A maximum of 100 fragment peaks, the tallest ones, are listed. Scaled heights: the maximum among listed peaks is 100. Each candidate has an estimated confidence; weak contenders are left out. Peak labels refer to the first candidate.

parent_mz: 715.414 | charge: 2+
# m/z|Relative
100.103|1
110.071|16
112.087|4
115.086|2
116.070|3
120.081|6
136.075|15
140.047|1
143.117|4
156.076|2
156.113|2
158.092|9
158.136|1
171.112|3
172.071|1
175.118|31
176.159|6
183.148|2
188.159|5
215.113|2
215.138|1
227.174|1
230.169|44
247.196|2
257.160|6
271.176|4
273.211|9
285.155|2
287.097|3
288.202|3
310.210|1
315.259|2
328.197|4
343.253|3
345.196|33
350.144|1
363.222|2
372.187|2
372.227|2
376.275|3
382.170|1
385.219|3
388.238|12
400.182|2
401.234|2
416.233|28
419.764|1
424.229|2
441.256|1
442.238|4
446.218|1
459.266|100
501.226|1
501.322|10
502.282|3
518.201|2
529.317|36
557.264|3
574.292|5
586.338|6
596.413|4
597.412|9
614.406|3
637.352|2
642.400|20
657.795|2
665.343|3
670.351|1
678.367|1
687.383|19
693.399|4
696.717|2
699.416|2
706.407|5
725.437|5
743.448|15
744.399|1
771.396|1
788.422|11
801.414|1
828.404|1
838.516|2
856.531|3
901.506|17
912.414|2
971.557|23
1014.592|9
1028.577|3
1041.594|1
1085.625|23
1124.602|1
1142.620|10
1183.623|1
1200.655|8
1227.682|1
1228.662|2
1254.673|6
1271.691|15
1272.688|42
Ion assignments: 175.118 = y1 +R; 288.202 = y2 +I; 459.266 = y5 +GGG; 574.292 = y6 +D; 788.422 = y8 +TL; 901.506 = y9 +L; 1014.592 = y10 +I; 345.196 = b1 +(+229.16)-D; 416.233 = b2 +A; 529.317 = b3 +I; 642.400 = b4 +L; 743.448 = b5 +T; 856.531 = b6 +L; 971.557 = b7 +D; 1028.577 = b8 +G; 1142.620 = b10 +GG; 158.092 = y1-NH3; 271.176 = y2-NH3; 328.197 = y3-NH3; 385.219 = y4-NH3; 442.238 = y5-NH3; 557.264 = y6-NH3; 670.351 = y7-NH3; 771.396 = y8-NH3; 725.437 = b5-H2O; 838.516 = b6-H2O; 1124.602 = b10-H2O; 388.238 = a2; 501.322 = a3; 614.406 = a4; 706.407 = parent-H2O++; 143.117 = internal GI-CO; 171.112 = internal GI; 172.071 = internal GGG; 215.138 = internal LT; 227.174 = internal IL; 285.155 = internal GGGI; 287.097 = internal DGGG; 112.087 = immonium R-NH3; 230.169 = whole tag
Peptide call: (+229.16)-DAILTLDGGGIR
Conf.: 0.99
Mods: a TMT 6/10/11-plex tag on the N-terminus; Elemental formula: C59[13C]4H109N16[15N]O20; Theoretical neutral mass: 1428.8139 Da; Matched intensity: 64%; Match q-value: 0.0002; Protein: phospholipase A2 (NEMVEDRAFT_v1g94443, A7RV24); Location: 208-219; Taxon: Nematostella vectensis; Order not shown by the fragments: none

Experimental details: The sample was taken from Nematostella vectensis. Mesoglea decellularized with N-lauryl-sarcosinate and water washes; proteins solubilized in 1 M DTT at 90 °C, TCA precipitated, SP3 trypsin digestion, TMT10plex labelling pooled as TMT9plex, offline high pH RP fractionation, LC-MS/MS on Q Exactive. Digest: trypsin. Note that the instrument was Q Exactive.